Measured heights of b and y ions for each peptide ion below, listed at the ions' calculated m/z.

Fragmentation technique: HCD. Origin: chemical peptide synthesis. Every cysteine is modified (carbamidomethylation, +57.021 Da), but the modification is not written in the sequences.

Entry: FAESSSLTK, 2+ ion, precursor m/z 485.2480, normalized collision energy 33
147.113	13	y1
219.113	51	b2
248.160	34	y2
348.155	5	b3
361.245	13	y3
448.277	13	y4
535.309	19	y5
622.341	57	y6
751.383	100	y7
822.420	70	y8

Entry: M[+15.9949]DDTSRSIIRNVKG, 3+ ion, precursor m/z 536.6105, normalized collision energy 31
204.134	19	y2
263.070	24	b2
378.097	11	b3
405.158	5	b7^2+
521.828	3	y9^2+
565.344	14	y10^2+
573.347	5	y5
615.867	65	y11^2+
653.314	11	b11^2+
673.381	100	y12^2+
686.431	14	y6
702.849	24	b12^2+
730.894	97	y13^2+

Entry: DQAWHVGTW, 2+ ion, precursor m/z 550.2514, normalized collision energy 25
205.097	39	y1
244.093	87	b2
306.145	13	y2
315.130	24	b3
363.166	3	y3
428.709	1	y7^2+
448.206	1	b8^2+
462.235	6	y4
492.738	2	y8^2+
501.209	3	b4
599.294	24	y5
638.268	9	b5
737.337	10	b6
785.373	41	y6
794.358	10	b7
856.410	100	y7
895.406	23	b8

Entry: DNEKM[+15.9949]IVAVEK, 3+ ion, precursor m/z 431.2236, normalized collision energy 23
147.113	20	y1
223.634	3	y4^2+
230.077	5	b2
273.168	5	y5^2+
276.155	17	y2
317.629	6	b5^2+
329.710	1	y6^2+
359.120	2	b3
374.171	8	b6^2+
375.224	20	y3
403.228	5	y7^2+
423.705	4	b7^2+
446.261	100	y4
459.223	1	b8^2+
467.276	4	y8^2+
487.215	9	b4
531.797	12	y9^2+
545.329	28	y5
588.818	3	y10^2+
634.250	12	b5
658.413	5	y6
747.334	31	b6
846.403	2	b7

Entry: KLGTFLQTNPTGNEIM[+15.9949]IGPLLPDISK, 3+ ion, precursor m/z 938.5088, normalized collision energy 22
234.145	18	y2
347.229	3	y3
441.768	10	y8^2+
470.279	3	y9^2+
526.821	3	y10^2+
547.324	3	b5
559.309	100	y5
600.339	21	y11^2+
601.332	3	b11^2+
656.881	15	y12^2+
660.408	8	b6
672.393	21	y6
686.865	5	b13^2+
751.386	46	b14^2+
788.466	10	b7
806.934	5	y15^2+
807.928	36	b15^2+
881.446	46	b16^2+
882.529	69	y8
889.514	8	b8
905.985	36	y17^2+
937.988	59	b17^2+
963.006	5	y18^2+
966.498	44	b18^2+
1003.557	28	b9
1013.530	5	y19^2+
1052.635	31	y10
1071.567	18	b20^2+
1077.559	3	y20^2+
1128.109	46	b21^2+
1199.670	44	y11
1201.658	13	b11
1258.679	5	b12
1290.691	8	b24^2+
1312.755	10	y12
1334.207	3	b25^2+
1372.722	3	b13
1501.765	10	b14
1614.849	10	b15

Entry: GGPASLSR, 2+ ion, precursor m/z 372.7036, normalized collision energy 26
115.050	3	b2
175.119	3	y1
212.103	15	b3
262.151	5	y2
283.140	3	b4
315.682	100	y6^2+
344.193	3	y7^2+
370.172	1	b5
375.235	11	y3
462.267	66	y4
533.304	51	y5
630.357	10	y6

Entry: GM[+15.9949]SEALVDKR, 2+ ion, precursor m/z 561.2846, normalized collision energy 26
175.119	10	y1
205.064	32	b2
292.096	15	b3
303.214	98	y2
415.740	4	y7^2+
418.241	21	y3
421.139	9	b4
459.256	43	y8^2+
492.176	4	b5
517.309	27	y4
532.774	14	y9^2+
605.260	13	b6
630.393	33	y5
701.430	56	y6
704.328	12	b7
819.355	28	b8
830.473	27	y7
917.505	100	y8

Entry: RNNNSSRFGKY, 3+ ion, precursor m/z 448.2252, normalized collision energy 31
182.081	41	y1
250.122	2	b4^2+
271.151	3	b2
293.638	1	b5^2+
310.176	3	y2
367.198	2	y3
379.203	1	y6^2+
385.194	12	b3
415.205	9	b7^2+
488.739	2	b8^2+
499.237	10	b4
514.266	2	y4
517.250	20	b9^2+
581.297	100	b10^2+
586.269	3	b5
670.367	1	y5
673.301	1	b6
757.399	5	y6
844.431	3	y7

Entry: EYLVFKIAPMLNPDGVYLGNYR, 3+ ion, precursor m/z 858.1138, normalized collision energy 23
175.119	11	y1
293.113	11	b2
406.197	22	b3
509.247	22	y4
577.285	100	y10^2+
622.331	22	y5
634.307	11	y11^2+
785.394	67	y6
804.896	44	y14^2+
840.414	22	y15^2+
941.484	22	y8
964.550	33	b8
1034.538	22	y18^2+
1056.511	11	y9
1084.072	22	y19^2+
1153.564	89	y10
1192.643	22	b10
1267.607	22	y11
1305.728	22	b11
1419.771	33	b12